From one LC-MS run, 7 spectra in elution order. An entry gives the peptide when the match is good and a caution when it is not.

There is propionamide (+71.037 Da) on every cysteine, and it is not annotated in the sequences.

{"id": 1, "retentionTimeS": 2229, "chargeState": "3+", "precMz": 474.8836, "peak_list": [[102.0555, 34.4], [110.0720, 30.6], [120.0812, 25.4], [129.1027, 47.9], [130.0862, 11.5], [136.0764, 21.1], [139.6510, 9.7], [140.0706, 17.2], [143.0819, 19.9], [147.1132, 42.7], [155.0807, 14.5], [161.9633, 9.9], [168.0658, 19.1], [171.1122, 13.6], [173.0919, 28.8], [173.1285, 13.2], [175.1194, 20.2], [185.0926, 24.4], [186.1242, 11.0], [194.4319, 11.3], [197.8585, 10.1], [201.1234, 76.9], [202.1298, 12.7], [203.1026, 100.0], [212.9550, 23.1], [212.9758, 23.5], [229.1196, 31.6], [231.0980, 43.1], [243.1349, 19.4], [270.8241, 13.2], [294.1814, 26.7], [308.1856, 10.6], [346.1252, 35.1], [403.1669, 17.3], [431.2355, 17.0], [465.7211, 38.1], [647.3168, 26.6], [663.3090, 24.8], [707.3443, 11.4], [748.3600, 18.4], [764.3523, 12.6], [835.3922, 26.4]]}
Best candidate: TEDLEATSEH[Oxidation]FK
Probability: 40%
Other candidates: something unlisted - 60%
Labelled peaks: 102.0555 immonium E, 110.0720 immonium H, 120.0812 immonium F, 129.1027 y1-H2O, 130.0862 y1-NH3, 147.1132 y1, 203.1026 a2, 231.0980 b2, 294.1814 y2, 346.1252 b3, 663.3090 y5, 764.3523 y6, 835.3922 y7

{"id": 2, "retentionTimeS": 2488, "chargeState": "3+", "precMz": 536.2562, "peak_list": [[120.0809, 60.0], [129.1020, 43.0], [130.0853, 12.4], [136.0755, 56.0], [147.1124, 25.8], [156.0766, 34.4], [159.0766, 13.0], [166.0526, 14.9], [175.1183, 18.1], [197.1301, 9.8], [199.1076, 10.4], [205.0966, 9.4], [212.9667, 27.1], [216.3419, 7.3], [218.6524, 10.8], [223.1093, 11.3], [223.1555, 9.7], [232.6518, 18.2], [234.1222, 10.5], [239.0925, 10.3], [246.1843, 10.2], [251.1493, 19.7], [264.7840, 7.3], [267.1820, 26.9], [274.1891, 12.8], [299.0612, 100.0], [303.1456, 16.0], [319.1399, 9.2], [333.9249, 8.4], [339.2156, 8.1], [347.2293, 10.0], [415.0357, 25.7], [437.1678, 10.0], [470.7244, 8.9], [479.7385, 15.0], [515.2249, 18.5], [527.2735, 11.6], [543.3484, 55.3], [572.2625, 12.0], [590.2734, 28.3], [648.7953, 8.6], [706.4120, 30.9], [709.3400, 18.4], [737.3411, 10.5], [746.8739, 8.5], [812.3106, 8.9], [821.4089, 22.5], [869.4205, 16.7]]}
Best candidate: RTGCTFPEKPDFH at M+1
Probability: 85%
Other candidates: something unlisted - 15%
Theoretical neutral mass: 1604.7406 Da; Order not shown by the fragments: R1-T5, P7-K9, P10-D11
Labelled peaks: 120.0809 immonium F, 156.0766 y1, 303.1456 y2, 515.2249 y4, 572.2625 b5-H2O, 590.2734 b5, 737.3411 b6, 869.4205 y7

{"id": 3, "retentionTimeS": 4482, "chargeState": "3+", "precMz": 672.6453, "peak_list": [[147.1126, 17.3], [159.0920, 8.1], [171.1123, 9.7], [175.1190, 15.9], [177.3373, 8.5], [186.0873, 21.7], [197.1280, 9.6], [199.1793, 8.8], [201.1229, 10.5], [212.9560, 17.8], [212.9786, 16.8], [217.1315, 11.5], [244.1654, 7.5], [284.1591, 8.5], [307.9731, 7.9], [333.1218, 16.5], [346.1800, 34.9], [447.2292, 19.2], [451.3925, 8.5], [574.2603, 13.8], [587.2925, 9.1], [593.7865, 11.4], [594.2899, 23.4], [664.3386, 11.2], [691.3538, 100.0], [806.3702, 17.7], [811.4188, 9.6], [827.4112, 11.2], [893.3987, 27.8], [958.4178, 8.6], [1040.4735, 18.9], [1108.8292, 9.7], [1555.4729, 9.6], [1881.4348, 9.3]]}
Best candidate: GQM[Oxidation]LGLGN[Deamidated]TSFSDPFTGGGR
Probability: 45%
Other candidates: GQM[Oxidation]LGLGNTSFSDPFTGGGR at M+1 - 45%
Labelled peaks (top candidate): 171.1123 int LG, 175.1190 y1, 186.0873 b2, 333.1218 b3, 346.1800 y4, 447.2292 y5, 594.2899 y6, 691.3538 y7, 806.3702 y8, 893.3987 y9, 958.4178 b10-H2O, 1040.4735 y10

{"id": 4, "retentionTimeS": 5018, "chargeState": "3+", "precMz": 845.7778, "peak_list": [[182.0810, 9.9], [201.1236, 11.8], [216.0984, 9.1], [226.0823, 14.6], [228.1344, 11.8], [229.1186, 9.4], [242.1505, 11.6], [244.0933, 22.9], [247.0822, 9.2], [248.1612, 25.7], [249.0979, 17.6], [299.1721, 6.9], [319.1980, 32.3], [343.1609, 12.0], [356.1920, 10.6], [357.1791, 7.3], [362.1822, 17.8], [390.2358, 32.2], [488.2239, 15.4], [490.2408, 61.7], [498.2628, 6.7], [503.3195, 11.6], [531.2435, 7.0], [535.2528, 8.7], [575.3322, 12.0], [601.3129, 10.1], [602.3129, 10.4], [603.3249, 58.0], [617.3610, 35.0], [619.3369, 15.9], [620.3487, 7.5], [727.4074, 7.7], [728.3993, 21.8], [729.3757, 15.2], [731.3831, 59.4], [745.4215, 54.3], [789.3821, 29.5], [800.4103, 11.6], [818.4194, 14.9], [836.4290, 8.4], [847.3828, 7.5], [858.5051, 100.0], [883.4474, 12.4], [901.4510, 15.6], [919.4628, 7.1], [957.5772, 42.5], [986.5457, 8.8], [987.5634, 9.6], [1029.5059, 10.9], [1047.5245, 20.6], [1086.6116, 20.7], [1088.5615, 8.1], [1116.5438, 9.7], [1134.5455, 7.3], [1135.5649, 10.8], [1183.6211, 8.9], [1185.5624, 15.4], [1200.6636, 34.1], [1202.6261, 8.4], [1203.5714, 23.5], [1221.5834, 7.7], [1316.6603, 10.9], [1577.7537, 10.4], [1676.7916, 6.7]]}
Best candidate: DLSPSRYDSLVQAQARELSLQR at M+3
Probability: 50%
Other candidates: something unlisted - 50%
Labelled peaks: 201.1236 a2, 229.1186 b2, 727.4074 y6-H2O, 728.3993 y6-NH3, 745.4215 y6, 1116.5438 b10-H2O, 1134.5455 b10

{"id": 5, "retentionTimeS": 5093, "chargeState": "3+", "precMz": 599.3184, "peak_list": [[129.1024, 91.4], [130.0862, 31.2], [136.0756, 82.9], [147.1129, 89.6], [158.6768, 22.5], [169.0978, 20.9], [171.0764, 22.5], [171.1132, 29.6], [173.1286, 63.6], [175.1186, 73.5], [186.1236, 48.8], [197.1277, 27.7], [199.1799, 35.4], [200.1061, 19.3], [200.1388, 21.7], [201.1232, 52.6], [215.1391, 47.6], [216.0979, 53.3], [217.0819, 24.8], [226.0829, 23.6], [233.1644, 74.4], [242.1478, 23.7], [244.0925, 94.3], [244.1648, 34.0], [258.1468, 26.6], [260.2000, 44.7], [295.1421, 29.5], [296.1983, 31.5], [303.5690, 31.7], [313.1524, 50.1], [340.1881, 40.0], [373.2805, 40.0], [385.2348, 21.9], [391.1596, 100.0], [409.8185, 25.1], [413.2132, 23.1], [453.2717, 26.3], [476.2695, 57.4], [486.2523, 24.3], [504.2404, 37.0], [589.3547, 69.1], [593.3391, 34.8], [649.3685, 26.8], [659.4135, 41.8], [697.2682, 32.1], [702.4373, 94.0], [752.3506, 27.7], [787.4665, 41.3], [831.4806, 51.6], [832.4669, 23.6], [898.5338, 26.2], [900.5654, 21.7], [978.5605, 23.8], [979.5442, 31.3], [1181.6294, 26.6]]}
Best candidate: NEFIPTNFEILSLEK at M+2
Probability: 99%
Theoretical neutral mass: 1792.9247 Da; Order not shown by the fragments: N1-E2, P5-N7, S12-E14
Labelled peaks: 129.1024 y1-H2O, 130.0862 y1-NH3, 147.1129 y1, 216.0979 a2, 226.0829 b2-H2O, 244.0925 b2, 258.1468 y2-H2O, 295.1421 int PTN-H2O, 313.1524 int PTN, 391.1596 b3, 476.2695 y4, 504.2404 b4, 589.3547 y5, 702.4373 y6, 831.4806 y7, 978.5605 y8

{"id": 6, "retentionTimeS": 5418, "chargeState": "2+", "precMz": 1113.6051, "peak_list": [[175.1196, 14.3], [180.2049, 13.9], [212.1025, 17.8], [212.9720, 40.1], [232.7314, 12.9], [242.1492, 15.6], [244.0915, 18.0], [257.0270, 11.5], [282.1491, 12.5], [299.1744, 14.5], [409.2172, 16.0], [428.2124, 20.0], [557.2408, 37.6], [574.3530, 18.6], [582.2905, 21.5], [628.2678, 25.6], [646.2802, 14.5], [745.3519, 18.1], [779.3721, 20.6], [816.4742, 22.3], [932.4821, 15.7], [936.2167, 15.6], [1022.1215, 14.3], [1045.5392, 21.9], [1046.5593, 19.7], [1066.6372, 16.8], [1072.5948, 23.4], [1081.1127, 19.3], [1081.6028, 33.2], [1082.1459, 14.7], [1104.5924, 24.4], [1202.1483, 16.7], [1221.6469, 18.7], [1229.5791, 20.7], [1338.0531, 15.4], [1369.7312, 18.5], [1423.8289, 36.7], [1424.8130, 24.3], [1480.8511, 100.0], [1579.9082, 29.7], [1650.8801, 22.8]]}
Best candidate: EGLQM[Oxidation]AVGPFLHILESNLLK at M+1
Probability: 90%
Theoretical neutral mass: 2224.1926 Da; Order not shown by the fragments: E1-Q4, M5-A6, P9-L11, H12-I13, L14-E15, S16-K20
Labelled peaks: 242.1492 int LQ, 282.1491 b3-H2O, 428.2124 b4, 557.2408 b5-H2O, 574.3530 y5, 628.2678 b6-H2O, 646.2802 b6, 745.3519 b7, 816.4742 y7, 1066.6372 y9, 1104.5924 precursor-NH3++, 1423.8289 y12, 1480.8511 y13, 1579.9082 y14

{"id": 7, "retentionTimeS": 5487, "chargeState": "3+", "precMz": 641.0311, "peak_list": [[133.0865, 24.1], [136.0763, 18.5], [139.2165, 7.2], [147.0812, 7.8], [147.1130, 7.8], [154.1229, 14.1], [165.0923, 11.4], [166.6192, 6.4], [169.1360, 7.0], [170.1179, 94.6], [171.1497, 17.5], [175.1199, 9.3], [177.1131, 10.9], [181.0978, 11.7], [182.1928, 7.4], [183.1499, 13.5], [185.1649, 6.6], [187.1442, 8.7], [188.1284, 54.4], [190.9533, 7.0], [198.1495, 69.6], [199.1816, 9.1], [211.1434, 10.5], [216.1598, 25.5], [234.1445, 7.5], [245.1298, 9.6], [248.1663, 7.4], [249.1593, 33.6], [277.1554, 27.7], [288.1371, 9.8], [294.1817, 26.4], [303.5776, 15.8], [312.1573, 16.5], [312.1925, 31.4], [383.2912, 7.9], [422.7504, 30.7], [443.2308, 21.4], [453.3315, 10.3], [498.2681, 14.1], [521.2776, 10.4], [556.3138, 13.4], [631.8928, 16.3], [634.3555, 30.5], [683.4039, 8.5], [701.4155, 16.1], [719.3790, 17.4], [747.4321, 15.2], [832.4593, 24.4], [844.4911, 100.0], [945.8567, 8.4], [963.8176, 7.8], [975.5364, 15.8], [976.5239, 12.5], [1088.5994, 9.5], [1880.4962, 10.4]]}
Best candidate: YIIPTIMLMPLTWLSK at M+1
Probability: 99%
Theoretical neutral mass: 1919.0664 Da; Order not shown by the fragments: Y1-I2, I3-I6, T12-L14
Labelled peaks: 136.0763 immonium Y, 147.1130 y1, 234.1445 y2, 249.1593 a2, 277.1554 b2, 294.1817 int IPT-H2O, 312.1925 int IPT, 422.7504 y7++, 443.2308 int PTIM, 498.2681 int PLTW, 556.3138 int PTIML, 634.3555 y5, 683.4039 b6-H2O, 701.4155 b6, 747.4321 y6, 832.4593 b7, 844.4911 y7, 975.5364 y8, 1088.5994 y9

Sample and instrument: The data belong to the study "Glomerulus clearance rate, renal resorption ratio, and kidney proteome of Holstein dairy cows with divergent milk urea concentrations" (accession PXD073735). Species sampled: Bos taurus. Kidney cortex and medulla powder was lysed, separated by SDS-PAGE, and each lane cut into 10 slices for in-gel trypsin digestion. Peptides were run on EASY-nLC 1200 C18 nanoLC with a Q Exactive HF Orbitrap; slice data merged per animal. The sample: strain: German Holstein; material: kidney cortex and medulla; medium: total mixed ration, 15% crude protein. The digestion used trypsin. Source instrument: Q Exactive HF.